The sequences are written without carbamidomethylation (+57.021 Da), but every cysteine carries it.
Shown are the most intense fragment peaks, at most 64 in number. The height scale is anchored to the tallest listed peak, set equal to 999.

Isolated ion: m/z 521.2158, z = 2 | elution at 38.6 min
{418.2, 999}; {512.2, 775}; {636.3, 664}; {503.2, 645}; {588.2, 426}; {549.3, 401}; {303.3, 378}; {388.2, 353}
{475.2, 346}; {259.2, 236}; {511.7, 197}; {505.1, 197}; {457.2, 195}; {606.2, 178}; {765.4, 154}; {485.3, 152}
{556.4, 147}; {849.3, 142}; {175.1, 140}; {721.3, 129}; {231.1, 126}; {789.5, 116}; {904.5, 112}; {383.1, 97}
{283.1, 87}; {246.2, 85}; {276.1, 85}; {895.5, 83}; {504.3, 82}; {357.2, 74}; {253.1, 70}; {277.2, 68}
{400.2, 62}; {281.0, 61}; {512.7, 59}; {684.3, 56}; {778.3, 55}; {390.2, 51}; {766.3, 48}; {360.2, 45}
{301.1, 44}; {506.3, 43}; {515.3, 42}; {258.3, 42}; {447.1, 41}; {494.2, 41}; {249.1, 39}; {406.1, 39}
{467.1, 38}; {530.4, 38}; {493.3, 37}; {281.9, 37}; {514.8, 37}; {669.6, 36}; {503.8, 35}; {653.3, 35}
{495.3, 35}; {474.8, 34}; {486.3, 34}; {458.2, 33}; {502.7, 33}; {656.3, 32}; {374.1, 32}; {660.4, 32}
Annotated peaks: y1 at 175.1 | y2 at 246.2 | y3 at 303.3 | y4 at 418.2 | y5 at 549.3 | y6 at 636.3 | y7 at 765.4 | y7^2 at 383.1 | b2 at 277.2 | b3 at 406.1 | b4 at 493.3 | y4-18 at 400.2 | y8-17 at 895.5 | b2-18 at 259.2 | b3-18 at 388.2 | b4-18 at 475.2 | b5-18 at 606.2 | b6-18 at 721.3 | b7-18 at 778.3 | b8-18 at 849.3 | a2 at 249.1 | parent-18^2 at 512.2 | y7 M+1 at 766.3
Candidates:
  EFESMDGAR [99%]
Molecular formula: C42H64N12O17S; Theoretical neutral mass: 1040.4233 Da; Precursor error: -6.0 ppm; Bonds covered: 7 of 8; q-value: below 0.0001; Protein: ATP-grasp domain-containing protein (AB1Y20_020128, A0AB34JWF2); Location: 138-146; Protein's organism: Prymnesium parvum; Stretches of unproven order: E1-F2

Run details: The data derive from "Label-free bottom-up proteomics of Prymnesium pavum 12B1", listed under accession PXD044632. Organism: Prymnesium parvum. The sample: strain: 12B1; material: lyophilized cell pellet; extract: tryptic peptides (urea/SDS lysate). Enzyme used for proteolysis: trypsin. Note that the data were acquired on Orbitrap Fusion with CID fragmentation. Fragment m/z values are accurate only to about 0.5.